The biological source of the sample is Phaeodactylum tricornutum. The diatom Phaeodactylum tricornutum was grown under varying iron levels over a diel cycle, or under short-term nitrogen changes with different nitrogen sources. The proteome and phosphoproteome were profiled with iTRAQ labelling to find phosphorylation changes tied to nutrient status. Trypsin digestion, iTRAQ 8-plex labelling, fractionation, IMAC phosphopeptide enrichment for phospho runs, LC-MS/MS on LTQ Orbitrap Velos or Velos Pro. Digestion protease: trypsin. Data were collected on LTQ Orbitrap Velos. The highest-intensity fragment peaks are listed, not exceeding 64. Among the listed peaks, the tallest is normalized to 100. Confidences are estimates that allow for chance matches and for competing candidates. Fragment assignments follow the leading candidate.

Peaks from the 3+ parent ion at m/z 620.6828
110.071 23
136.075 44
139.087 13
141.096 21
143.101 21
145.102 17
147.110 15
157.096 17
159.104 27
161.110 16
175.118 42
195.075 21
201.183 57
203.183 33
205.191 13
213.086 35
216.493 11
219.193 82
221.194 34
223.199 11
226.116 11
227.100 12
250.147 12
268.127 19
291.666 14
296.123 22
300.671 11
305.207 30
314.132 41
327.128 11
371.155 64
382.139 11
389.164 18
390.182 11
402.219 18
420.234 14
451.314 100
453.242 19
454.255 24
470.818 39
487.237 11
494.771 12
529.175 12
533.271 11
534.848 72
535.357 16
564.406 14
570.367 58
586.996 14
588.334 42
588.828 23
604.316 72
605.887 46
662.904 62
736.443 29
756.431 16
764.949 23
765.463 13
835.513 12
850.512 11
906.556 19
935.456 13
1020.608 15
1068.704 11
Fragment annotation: b2-H2O = 213.086; b3-H2O = 314.132; b4-H2O = 371.155; b4 = 389.164; y1 = 451.314; y3++ = 470.818; y5++ = 534.848; y6++ = 570.367; y7++ = 605.887; y8++ = 662.904; y9++ = 736.443; y10-NH3++ = 756.431; y10++ = 764.949; y5 = 1068.704
Top hit: (ac)-STTGFNAAGAGK(itraq8)K(itraq8) [0.99]
Molecular formula: C67[13C]14H134N22[15N]2O25
Intensity explained: 37%
From protein: Uncharacterized protein (PTTT1_LOCUS40968, A0A8J9XAJ4)
Protein positions: 2-14
Protein's organism: Phaeodactylum tricornutum
Order taken from the database: S1-T3, G9-A10, G11-K12